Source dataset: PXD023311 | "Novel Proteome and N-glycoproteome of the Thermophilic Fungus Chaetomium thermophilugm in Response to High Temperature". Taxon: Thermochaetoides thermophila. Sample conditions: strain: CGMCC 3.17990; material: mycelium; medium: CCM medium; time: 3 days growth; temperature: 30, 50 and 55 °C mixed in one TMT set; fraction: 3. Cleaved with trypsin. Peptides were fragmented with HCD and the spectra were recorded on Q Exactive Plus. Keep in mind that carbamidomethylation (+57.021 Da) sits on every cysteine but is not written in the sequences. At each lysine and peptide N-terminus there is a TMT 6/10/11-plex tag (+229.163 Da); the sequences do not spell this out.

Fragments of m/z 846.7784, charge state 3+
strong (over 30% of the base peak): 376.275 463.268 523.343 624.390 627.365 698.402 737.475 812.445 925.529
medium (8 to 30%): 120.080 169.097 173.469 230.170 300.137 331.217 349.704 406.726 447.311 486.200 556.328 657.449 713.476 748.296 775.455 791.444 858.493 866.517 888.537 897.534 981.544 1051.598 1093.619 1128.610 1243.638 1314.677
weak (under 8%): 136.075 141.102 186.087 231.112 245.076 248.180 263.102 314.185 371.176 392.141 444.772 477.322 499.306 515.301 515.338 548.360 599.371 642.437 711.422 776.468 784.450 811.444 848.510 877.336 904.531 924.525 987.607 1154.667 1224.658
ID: TPAGAANLPAMADFDEITFK
P(correct): 99%
Other possibilities: none close
Calculated monoisotopic mass: 2537.3242 Da
Error: -4.2 ppm
Intensity explained: 73%
Species: Chaetomium thermophilum
Marked peaks:
120.080	imm F
141.102	internal PA-CO
169.097	internal PA
186.087	internal AN
230.170	tag ion
245.076	internal DE
263.102	internal DF
300.137	internal PAM
331.217	b(1)+
371.176	internal PAMA
376.275	y(1)+
392.141	internal FDE
486.200	internal PAMAD
499.306	b(3)+
523.343	y(2)+
556.328	b(4)+
599.371	a(5)+
624.390	y(3)+
627.365	b(5)+
698.402	b(6)+
737.475	y(4)+
784.450	a(7)+
812.445	b(7)+
848.510	y(5)-H2O+
866.517	y(5)+
897.534	a(8)+
925.529	b(8)+
981.544	y(6)+
1093.619	b(10)+
1128.610	y(7)+
1224.658	b(11)+
1243.638	y(8)+
1314.677	y(9)+